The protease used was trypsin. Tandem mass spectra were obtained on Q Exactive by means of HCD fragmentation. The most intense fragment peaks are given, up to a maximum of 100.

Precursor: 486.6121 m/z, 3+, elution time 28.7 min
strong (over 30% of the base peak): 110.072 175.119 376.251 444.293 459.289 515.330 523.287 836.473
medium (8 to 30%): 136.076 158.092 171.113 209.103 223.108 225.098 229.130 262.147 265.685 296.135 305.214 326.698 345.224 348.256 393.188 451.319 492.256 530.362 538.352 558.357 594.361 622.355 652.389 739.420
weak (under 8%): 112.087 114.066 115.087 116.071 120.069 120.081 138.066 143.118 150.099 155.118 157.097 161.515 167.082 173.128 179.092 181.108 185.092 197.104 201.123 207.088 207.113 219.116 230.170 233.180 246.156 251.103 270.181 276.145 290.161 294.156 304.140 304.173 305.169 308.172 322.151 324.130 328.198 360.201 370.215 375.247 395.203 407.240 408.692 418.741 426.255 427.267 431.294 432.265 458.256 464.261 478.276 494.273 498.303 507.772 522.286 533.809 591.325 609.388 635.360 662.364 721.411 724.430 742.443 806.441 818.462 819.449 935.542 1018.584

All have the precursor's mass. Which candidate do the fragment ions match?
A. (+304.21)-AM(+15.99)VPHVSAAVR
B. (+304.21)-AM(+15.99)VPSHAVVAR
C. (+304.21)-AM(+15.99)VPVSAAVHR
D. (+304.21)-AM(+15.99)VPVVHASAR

The answer is B.

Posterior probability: 0.99
Interpreted peaks: {"110.072": "imm(H)", "112.087": "imm(R-NH3)", "143.118": "internal AV-CO", "157.097": "internal PS-CO", "158.092": "y(1)-NH3", "167.082": "internal PS-H2O", "171.113": "internal AV", "175.119": "y(1)", "181.108": "internal HA-CO", "185.092": "internal PS", "197.104": "internal SH-CO", "207.088": "internal SH-H2O", "209.103": "internal HA", "225.098": "internal SH", "229.130": "y(2)-NH3", "246.156": "y(2)", "270.181": "internal AVV", "296.135": "internal SHA", "304.140": "internal PSH-H2O", "305.214": "whole tag", "308.172": "internal HAV", "322.151": "internal PSH", "326.698": "y(6)^2+", "328.198": "y(3)-NH3", "345.224": "y(3)", "348.256": "a(1)", "370.215": "y(7)^2+", "376.251": "b(1)", "393.188": "internal PSHA", "395.203": "internal SHAV", "407.240": "internal HAVV", "418.741": "y(8)^2+", "427.267": "y(4)-NH3", "444.293": "y(4)", "459.289": "b(2)-CH4SO", "492.256": "internal PSHAV", "498.303": "y(5)-NH3", "507.772": "b(7)^2+", "515.330": "y(5)", "523.287": "b(2)", "558.357": "b(3)-CH4SO", "591.325": "internal PSHAVV", "594.361": "a(3)", "622.355": "b(3)", "635.360": "y(6)-NH3", "652.389": "y(6)", "721.411": "y(7)-H2O", "739.420": "y(7)", "742.443": "b(5)-CH4SO", "806.441": "b(5)", "818.462": "y(8)-H2O", "819.449": "y(8)-NH3", "836.473": "y(8)", "935.542": "y(9)", "1018.584": "y(10)-CH4SO"}